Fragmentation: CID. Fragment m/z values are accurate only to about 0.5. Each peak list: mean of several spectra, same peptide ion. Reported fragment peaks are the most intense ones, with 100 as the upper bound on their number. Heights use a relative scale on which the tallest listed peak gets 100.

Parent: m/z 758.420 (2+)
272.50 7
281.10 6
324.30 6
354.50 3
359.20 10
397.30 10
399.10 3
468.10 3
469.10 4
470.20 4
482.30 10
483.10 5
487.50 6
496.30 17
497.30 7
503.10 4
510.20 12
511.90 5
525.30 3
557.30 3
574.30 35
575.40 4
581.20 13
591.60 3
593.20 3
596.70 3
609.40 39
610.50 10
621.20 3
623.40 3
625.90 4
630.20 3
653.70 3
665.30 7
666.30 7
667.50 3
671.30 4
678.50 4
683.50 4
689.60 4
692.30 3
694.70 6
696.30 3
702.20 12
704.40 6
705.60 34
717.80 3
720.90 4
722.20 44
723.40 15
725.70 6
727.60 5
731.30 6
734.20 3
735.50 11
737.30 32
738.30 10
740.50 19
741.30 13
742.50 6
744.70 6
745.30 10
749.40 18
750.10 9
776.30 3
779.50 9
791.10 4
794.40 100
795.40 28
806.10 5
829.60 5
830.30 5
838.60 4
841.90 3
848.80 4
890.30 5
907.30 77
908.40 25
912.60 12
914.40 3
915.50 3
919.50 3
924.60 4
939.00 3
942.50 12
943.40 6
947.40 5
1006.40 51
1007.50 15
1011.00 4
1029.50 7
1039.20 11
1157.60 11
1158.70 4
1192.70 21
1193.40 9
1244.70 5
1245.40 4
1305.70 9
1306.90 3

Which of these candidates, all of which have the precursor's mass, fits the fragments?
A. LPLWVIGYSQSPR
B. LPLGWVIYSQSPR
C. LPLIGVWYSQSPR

The answer is A. Matches (b and y ions) = 23 for A, 17 for B and 18 for C.

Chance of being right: 99%
Peak labels: b3 (324.30) | y3 (359.20) | a4 (482.30) | b4 (510.20) | y5-NH3 (557.30) | y5 (574.30) | y5 isotope (575.40) | a5 (581.20) | b5 (609.40) | b5 isotope (610.50) | y12 2+ (702.20) | b6-H2O (704.40) | b6 (722.20) | y6 (737.30) | y6 isotope (738.30) | p-H2O 2+ (749.40) | y7-H2O (776.30) | b7 (779.50) | y7 (794.40) | y7 isotope (795.40) | y8 (907.30) | y8 isotope (908.40) | b8-H2O (924.60) | b8 (942.50) | b8 isotope (943.40) | y9 (1006.40) | y9 isotope (1007.50) | b9 (1029.50) | b10 (1157.60) | b10 isotope (1158.70) | y10 (1192.70) | b11 (1244.70) | y11 (1305.70)